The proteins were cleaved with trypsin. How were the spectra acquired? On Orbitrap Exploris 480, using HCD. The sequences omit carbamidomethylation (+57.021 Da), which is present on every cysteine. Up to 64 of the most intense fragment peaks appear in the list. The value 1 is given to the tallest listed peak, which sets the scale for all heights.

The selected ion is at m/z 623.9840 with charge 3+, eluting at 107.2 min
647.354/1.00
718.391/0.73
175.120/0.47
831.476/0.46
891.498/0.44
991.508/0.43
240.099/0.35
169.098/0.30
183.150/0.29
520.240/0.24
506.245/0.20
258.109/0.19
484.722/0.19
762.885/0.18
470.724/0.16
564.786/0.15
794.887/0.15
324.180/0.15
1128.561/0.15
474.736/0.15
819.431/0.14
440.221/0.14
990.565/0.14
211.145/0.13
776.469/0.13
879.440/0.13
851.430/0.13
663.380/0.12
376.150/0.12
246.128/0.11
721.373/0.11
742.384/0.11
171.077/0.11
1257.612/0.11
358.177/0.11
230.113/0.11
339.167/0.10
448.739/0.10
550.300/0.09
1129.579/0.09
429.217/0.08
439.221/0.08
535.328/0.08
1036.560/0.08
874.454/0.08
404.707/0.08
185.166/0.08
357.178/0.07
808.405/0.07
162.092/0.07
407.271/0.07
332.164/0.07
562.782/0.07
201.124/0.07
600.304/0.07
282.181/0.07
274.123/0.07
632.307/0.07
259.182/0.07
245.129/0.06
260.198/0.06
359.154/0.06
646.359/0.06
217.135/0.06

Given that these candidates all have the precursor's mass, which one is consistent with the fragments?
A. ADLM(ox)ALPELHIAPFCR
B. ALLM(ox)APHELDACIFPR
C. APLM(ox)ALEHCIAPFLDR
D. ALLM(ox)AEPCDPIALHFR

It is C, APLM(ox)ALEHCIAPFLDR. Matched b and y fragment ions: 1 for A, 5 for B, 20 for C and 4 for D.

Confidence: 0.99
Annotation:
y1+	175.120
y4+	550.300
y5+	647.354
y5++	324.180
y6+	718.391
y7+	831.476
y8+	991.508
y9+	1128.561
y9++	564.786
y10+	1257.612
y12++	721.373
y13++	794.887
y14++	851.430
y15+++	600.304
b2+	169.098
b3+	282.181
b4+	429.217
b7+	742.384
b8+	879.440
b8++	440.221
b9++	520.240
y13-CH4SO++	762.885
y14-CH4SO++	819.431
internal PL-CO	183.150
internal PL	211.145
internal PF-CO	217.135
internal PF	245.129
internal CI-CO	246.128
internal CI	274.123
internal LM(ox)A	332.164